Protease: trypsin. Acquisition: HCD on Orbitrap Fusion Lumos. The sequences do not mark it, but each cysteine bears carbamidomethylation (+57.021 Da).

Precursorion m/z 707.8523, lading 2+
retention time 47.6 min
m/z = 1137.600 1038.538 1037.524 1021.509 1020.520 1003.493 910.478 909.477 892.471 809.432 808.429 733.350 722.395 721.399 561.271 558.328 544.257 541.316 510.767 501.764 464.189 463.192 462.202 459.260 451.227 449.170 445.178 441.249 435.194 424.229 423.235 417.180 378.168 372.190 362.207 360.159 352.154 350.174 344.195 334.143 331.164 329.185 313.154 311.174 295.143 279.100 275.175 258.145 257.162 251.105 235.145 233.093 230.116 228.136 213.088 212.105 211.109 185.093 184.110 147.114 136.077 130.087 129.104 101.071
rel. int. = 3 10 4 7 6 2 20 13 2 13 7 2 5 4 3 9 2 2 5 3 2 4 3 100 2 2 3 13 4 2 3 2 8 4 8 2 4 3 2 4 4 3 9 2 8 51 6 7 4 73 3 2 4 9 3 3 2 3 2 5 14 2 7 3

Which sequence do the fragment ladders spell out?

Precursor m/z = 707.8523, charge = 2+, neutral mass = 1413.690 Da.

y-ion ladder, read starting at the C-terminus, from H2O plus a proton (19.018):
y1 147.114: +128.096 = K
y2 275.175: +128.061 = Q
y3 362.207: +87.032 = S
y4 459.260: +97.053 = P
y5 558.328: +99.068 = V
y6 721.399: +163.071 = Y
y7 808.429: +87.030 = S
y8 909.477: +101.048 = T
y9 1037.524: +128.047 = Q
From the last y ion to the intact peptide (MH+): 377.17 = an unassigned stretch

b ladder, read from the N-terminal end, beginning with a proton (1.007):
b2 279.100: +278.093 = a gap that may be D + Y, or F + M, or M + M(+15.99) (this step gives no order)
b3 378.168: +99.068 = V

So far the sequence reads (278.093 Da)VQTSYVPSQK, with masses in place of the unread parts.

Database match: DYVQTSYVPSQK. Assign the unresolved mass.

278.093 = DY (calculated 278.090)
Calculated mass 1413.678 Da; observed 1413.690 Da.

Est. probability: 99%
Fragment assignments: 101.071: immonium Q | 129.104: y1-H2O | 130.087: y1-NH3 | 136.077: immonium Y | 147.114: y1 | 185.093: int PS | 212.105: int QT-H2O | 228.136: int VQ | 230.116: int QT | 251.105: a2 | 257.162: y2-H2O | 258.145: y2-NH3 | 275.175: y2 | 279.100: b2 | 295.143: int PSQ-H2O | 311.174: int VQT-H2O | 313.154: int PSQ | 329.185: int VQT | 334.143: int TSY-H2O | 344.195: y3-H2O | 350.174: a3 | 352.154: int TSY | 360.159: b3-H2O | 362.207: y3 | 378.168: b3 | 441.249: y4-H2O | 459.260: y4 | 558.328: y5 | 721.399: y6 | 808.429: y7 | 909.477: y8 | 1020.520: y9-NH3 | 1037.524: y9